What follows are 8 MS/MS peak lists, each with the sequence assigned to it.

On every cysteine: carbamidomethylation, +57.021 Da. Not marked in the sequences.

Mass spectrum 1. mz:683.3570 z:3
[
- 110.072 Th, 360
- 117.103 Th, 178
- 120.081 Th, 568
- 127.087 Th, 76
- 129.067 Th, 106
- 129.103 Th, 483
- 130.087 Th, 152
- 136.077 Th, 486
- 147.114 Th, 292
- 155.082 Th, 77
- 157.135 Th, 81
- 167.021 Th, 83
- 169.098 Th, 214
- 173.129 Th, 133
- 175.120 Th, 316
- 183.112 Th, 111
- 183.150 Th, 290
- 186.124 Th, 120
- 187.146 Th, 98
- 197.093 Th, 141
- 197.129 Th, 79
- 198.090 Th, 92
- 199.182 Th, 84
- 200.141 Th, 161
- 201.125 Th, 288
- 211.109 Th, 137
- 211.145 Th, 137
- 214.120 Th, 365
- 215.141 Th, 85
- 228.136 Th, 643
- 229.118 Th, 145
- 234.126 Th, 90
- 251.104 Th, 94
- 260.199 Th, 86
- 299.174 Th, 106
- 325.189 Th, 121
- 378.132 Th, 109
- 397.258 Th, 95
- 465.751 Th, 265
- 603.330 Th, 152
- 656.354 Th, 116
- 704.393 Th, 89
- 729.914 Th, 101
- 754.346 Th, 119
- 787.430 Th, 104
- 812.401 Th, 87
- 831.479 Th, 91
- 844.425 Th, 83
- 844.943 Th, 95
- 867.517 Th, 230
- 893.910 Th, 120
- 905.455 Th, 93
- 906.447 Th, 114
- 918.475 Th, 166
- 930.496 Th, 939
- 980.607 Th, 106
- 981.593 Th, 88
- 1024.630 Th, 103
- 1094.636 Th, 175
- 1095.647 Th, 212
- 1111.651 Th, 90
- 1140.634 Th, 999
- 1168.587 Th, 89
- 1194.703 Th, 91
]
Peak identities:
imm(H) 110.072
imm(F) 120.081
y1-H2O 129.103
y1-NH3 130.087
imm(Y) 136.077
y1 147.114
a2 186.124
b2-NH3 197.093
b2 214.120
internal LGG 228.136
y2 260.199
internal FDD 378.132
y3 397.258
y8 867.517
y9 980.607
y10 1094.636
y10 13C 1095.647
First choice: VNFDDYTVNLGGLKDHIK 90%

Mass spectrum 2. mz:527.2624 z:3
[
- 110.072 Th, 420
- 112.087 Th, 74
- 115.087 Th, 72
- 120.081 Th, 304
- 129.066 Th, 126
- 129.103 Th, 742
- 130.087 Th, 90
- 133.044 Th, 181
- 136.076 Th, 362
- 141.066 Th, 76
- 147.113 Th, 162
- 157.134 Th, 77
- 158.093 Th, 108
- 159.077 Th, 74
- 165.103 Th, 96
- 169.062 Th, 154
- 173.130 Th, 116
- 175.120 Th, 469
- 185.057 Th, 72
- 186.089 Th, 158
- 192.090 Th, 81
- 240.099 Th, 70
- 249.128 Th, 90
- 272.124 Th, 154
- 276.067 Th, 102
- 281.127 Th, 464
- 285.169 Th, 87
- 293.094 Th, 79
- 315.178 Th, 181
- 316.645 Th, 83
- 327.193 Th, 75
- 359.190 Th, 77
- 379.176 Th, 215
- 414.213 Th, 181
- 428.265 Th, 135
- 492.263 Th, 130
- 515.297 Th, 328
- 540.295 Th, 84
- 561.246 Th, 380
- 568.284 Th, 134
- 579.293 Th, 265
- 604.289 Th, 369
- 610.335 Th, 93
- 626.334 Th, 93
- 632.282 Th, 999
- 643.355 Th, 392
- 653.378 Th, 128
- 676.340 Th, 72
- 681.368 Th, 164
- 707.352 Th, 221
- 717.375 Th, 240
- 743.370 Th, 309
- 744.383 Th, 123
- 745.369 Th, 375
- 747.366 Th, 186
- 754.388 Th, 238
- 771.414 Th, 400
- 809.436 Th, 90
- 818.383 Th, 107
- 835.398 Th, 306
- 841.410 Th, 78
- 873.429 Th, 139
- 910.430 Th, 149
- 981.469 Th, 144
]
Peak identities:
imm(R-NH3) 112.087
y1-NH3 158.093
y1 175.120
b4-H2O^2 272.124
b4^2 281.127
b2 285.169
y3-CH4SO 315.178
b5^2 316.645
y3 379.176
b3 414.213
y4-CH4SO 428.265
y4 492.263
y5-CH4SO 515.297
b4 561.246
b5-CH4SO 568.284
y5 579.293
a5 604.289
b5 632.282
y6-CH4SO 643.355
b6-CH4SO 681.368
y6 707.352
a6 717.375
b6 745.369
y7-CH4SO 771.414
y7-NH3 818.383
b7 873.429
First choice: RQEM[+15.9949]AIQQSLGM[+15.9949]R 99%

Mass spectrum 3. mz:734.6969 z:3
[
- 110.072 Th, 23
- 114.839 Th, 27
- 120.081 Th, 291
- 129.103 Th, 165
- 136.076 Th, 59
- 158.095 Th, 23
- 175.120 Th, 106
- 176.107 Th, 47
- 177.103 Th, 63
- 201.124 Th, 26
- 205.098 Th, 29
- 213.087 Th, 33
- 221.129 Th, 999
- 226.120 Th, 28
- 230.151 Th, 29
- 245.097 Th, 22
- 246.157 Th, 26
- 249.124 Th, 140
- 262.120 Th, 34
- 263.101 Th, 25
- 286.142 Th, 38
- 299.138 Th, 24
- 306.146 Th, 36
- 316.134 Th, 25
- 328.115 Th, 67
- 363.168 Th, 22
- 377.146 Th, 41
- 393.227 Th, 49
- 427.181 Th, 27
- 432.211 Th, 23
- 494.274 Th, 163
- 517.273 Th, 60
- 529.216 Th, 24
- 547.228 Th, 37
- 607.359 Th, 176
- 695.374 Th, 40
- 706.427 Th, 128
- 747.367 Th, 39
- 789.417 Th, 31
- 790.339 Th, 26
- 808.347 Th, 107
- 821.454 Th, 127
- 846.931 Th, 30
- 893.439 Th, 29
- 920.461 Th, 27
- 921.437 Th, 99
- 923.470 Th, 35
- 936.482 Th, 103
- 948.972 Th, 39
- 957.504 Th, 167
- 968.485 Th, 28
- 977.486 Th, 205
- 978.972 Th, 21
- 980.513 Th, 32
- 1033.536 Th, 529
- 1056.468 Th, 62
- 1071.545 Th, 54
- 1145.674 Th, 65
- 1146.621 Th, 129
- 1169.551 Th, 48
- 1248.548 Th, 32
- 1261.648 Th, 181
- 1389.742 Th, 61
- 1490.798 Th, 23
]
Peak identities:
imm(F) 120.081
y1-NH3 158.095
y1 175.120
internal FG-CO 177.103
internal FG 205.098
internal PD 213.087
a2 221.129
internal TK 230.151
y2 246.157
b2 249.124
internal FGG 262.120
b3 306.146
internal PDD 328.115
b4 363.168
internal GGFD 377.146
y3 393.227
internal PDDV 427.181
internal DSTK 432.211
y4 494.274
y9^2 517.273
y5 607.359
y12^2 695.374
y6 706.427
y14^2 789.417
y7 821.454
y15^2 846.931
y16^2 920.461
y8 936.482
y17^2 948.972
y18-H2O^2 968.485
y18^2 977.486
b18^2 978.972
y9 1033.536
b10 1056.468
y10 1146.621
b11 1169.551
y11 1261.648
y12 1389.742
y13 1490.798
First choice: TFGGFDSTKDLPDDVITFAR 99%

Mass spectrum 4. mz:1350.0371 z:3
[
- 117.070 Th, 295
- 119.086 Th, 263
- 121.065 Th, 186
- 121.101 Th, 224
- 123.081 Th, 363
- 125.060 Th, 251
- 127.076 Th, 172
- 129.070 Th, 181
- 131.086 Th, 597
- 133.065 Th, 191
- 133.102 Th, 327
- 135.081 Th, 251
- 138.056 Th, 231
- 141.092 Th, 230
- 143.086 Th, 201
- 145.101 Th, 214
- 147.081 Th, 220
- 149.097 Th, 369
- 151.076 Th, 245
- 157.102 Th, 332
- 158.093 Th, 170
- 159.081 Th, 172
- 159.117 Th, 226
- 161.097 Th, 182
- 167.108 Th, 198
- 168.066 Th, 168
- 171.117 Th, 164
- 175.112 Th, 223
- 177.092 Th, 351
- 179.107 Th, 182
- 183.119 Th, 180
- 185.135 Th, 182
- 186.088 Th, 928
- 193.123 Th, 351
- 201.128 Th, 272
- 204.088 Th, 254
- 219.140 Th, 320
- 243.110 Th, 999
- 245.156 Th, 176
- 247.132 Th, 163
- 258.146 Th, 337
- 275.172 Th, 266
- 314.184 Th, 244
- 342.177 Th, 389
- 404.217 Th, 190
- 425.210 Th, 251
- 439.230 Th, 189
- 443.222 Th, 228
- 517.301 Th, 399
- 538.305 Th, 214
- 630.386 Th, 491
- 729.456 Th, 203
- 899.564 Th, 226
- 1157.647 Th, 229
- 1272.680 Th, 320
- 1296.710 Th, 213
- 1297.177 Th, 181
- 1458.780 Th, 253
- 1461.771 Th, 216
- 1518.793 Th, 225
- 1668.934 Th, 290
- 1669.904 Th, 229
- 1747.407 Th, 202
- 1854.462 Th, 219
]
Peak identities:
a2 158.093
b2 186.088
b3 243.110
y2-NH3 258.146
y2 275.172
a4 314.184
b4 342.177
y3 404.217
b5-H2O 425.210
b5 443.222
y4 517.301
b6-H2O 538.305
y5 630.386
y6 729.456
y8 899.564
y10 1157.647
y11 1272.680
y13 1458.780
y15 1668.934
First choice: NAGVTIQDTLNTLDGLLHLM[+15.9949]DQPLSVDEEGLVLLEQK 90%

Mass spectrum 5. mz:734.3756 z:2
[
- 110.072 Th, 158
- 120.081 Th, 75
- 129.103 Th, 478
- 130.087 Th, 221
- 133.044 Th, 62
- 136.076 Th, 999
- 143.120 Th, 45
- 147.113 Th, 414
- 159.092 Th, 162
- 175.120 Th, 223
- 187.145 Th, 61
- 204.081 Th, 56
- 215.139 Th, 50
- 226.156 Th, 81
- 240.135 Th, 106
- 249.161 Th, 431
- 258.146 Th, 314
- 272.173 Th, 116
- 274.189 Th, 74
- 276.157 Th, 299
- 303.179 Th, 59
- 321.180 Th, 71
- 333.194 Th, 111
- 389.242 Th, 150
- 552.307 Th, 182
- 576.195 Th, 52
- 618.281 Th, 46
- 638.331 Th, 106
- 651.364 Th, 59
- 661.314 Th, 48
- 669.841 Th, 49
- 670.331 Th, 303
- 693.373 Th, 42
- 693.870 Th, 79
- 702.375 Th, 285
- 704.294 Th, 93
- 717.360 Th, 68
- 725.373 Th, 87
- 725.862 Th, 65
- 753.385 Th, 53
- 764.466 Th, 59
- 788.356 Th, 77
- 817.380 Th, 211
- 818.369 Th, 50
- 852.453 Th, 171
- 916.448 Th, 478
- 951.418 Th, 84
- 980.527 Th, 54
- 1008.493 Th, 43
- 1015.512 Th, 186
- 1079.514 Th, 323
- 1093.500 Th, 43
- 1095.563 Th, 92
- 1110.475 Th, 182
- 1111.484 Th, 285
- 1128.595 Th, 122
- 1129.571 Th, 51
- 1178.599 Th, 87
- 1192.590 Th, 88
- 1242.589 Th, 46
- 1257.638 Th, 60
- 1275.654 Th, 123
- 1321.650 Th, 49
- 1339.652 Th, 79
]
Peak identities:
y1-H2O 129.103
y1-NH3 130.087
imm(Y) 136.076
y1 147.113
b2 226.156
y2-H2O 258.146
y2 276.157
y3 389.242
y4 552.307
y11-CH4SO^2 638.331
y5 651.364
b11^2 661.314
y11^2 670.331
prec-CH4SO^2 702.375
b6 704.294
prec-H2O^2 725.373
prec-NH3^2 725.862
b7-CH4SO 753.385
y6 764.466
b7 817.380
b8-CH4SO 852.453
b8 916.448
y8 980.527
b9-CH4SO 1015.512
b9 1079.514
y9 1095.563
b10-CH4SO 1128.595
y10-CH4SO 1178.599
b10 1192.590
y10 1242.589
b11-CH4SO 1257.638
y11-CH4SO 1275.654
b11 1321.650
y11 1339.652
First choice: KPM[+15.9949]DTDLVYIEK 99%

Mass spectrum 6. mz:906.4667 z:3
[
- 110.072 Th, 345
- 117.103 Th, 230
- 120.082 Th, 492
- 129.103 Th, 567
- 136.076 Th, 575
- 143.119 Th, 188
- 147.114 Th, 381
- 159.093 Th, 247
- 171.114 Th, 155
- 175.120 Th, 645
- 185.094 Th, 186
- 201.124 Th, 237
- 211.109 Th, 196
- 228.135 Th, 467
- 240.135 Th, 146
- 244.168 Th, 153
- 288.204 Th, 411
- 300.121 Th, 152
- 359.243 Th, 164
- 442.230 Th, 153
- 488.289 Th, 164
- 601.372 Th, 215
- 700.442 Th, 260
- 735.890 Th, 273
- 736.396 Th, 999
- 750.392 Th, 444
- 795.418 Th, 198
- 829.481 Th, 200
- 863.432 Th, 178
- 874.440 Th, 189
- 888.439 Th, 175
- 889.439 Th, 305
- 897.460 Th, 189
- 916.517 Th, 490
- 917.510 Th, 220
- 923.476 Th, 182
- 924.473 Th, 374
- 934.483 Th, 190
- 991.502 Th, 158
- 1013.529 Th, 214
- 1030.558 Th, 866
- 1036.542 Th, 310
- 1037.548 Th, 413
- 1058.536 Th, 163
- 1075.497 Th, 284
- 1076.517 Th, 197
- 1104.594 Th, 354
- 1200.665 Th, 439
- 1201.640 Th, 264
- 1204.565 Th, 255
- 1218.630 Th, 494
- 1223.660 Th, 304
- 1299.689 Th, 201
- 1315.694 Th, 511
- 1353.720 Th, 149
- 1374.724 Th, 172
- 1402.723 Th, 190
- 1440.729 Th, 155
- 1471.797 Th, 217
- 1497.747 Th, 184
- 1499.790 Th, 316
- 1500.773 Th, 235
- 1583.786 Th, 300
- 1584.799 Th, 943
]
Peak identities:
b2^2 129.103
imm(Y) 136.076
internal GI-CO 143.119
imm(W) 159.093
internal GI 171.114
y1 175.120
internal PS 185.094
internal IN 228.135
y2 288.204
internal PSD 300.121
y3 359.243
y4 488.289
y5 601.372
y6 700.442
y14^2 750.392
y7 829.481
b6 863.432
y8 916.517
b7 934.483
b8 991.502
y9-NH3 1013.529
y9 1030.558
b9 1104.594
y11 1200.665
b10 1218.630
b11 1315.694
a12 1374.724
b12 1402.723
y14 1499.790
First choice: KKEQWYAGINPSDGINSEVLEAIR 90%

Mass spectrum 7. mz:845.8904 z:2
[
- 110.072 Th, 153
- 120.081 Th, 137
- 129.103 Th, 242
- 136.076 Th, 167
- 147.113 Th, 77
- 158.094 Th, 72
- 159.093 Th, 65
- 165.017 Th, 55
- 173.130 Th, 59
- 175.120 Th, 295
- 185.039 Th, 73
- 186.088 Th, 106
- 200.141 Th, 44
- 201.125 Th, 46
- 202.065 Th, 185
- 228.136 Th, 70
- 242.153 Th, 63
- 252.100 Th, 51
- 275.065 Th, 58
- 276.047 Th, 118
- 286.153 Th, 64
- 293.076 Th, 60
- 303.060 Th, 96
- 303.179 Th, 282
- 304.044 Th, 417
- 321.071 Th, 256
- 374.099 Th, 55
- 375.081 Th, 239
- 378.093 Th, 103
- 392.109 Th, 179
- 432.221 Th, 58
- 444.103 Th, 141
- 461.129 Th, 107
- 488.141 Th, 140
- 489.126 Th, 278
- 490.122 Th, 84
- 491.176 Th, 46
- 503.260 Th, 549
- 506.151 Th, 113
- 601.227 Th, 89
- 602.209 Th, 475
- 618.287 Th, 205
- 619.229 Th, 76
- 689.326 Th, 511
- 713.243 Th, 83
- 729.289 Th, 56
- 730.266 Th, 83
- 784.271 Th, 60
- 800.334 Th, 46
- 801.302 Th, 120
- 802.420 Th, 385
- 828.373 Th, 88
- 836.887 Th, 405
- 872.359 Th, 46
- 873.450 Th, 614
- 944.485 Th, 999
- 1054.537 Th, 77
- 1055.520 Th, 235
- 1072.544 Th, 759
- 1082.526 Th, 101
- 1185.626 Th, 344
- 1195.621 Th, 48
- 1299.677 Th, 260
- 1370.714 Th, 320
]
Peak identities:
y1-NH3 158.094
y1 175.120
y2-NH3 286.153
y2 303.179
y3 432.221
y4 503.260
y5 618.287
y6 689.326
b7-H2O 800.334
prec-H2O^2 836.887
y8 873.450
First choice: QCADLETAIADAEQR 99%

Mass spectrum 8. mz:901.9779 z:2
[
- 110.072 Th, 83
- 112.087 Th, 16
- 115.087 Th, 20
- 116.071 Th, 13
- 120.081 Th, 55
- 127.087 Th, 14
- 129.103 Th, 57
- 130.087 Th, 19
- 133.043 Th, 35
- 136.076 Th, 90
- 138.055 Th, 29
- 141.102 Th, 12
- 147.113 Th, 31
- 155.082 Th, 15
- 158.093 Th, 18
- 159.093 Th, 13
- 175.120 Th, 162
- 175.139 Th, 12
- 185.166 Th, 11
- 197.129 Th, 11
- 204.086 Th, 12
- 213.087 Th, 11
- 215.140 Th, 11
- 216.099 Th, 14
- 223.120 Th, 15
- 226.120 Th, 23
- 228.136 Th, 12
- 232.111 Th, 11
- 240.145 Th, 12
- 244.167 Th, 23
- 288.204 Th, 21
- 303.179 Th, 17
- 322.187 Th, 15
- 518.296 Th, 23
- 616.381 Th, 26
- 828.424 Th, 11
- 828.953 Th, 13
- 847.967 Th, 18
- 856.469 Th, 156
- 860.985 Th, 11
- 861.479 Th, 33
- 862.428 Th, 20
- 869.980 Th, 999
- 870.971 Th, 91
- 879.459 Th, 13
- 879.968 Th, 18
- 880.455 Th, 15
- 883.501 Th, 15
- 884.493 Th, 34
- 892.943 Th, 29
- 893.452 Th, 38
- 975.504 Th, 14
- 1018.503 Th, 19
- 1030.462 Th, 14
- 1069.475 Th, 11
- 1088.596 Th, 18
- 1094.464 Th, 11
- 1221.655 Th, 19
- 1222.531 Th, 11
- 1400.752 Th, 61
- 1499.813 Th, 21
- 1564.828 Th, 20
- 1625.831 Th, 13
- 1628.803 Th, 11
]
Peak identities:
imm(R-NH3) 112.087
y1-NH3 158.093
y1 175.120
b2-CH4SO 240.145
y4 518.296
b7 828.424
y7 862.428
prec-CH4SO^2 869.980
prec-NH3^2 893.452
y8 975.504
y9 1088.596
b11-CH4SO 1221.655
y12 1400.752
b13 1499.813
b14-CH4SO 1564.828
b14 1628.803
First choice: M[+15.9949]RVPSQLLNTELTER 90%

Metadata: The sample derives from Homo sapiens. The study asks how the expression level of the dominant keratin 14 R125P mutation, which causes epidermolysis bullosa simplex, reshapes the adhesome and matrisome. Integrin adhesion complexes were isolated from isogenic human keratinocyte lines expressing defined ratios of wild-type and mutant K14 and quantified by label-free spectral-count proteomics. The protease here was trypsin. Note that the instrument was Q Exactive HF.